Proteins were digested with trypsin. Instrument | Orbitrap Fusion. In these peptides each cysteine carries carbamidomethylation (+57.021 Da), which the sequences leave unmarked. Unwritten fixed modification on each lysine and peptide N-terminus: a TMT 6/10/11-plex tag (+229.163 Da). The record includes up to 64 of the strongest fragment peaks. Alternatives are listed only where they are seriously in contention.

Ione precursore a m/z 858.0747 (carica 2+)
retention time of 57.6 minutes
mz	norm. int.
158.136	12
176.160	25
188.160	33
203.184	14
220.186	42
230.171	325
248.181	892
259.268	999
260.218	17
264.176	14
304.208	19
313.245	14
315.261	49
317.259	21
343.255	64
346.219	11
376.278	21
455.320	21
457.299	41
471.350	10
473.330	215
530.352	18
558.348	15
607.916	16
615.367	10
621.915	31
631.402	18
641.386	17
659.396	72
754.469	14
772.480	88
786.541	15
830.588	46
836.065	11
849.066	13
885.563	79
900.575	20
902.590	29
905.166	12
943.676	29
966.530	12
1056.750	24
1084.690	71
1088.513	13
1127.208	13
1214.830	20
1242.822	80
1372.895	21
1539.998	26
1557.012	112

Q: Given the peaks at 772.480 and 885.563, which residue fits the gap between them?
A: The gap equals 113.083 and corresponds to leucine or isoleucine (L/I), which has a residue mass of 113.084.

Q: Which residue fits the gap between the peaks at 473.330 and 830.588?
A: A difference of 357.258 is observed; it matches lysine (K) with a TMT 6/10/11-plex tag, residue mass 357.258.

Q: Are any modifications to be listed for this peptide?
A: No modification to report.

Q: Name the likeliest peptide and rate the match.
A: INTTLLKPK
Reliability: 0.99

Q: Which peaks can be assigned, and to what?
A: {"230.171": "intact tag", "473.330": "y(2)", "772.480": "b(5)", "1242.822": "b(7)", "885.563": "b(6)", "659.396": "b(4)", "343.255": "b(1)", "315.261": "a(1)", "830.588": "y(3)", "457.299": "b(2)", "621.915": "b(7)^2", "943.676": "y(4)", "1056.750": "y(5)", "1372.895": "y(8)", "376.278": "y(1)", "455.320": "y(2)-18", "1214.830": "a(7)", "530.352": "a(3)", "631.402": "a(4)", "641.386": "b(4)-18", "558.348": "b(3)", "754.469": "b(5)-18", "849.066": "p-18^2"}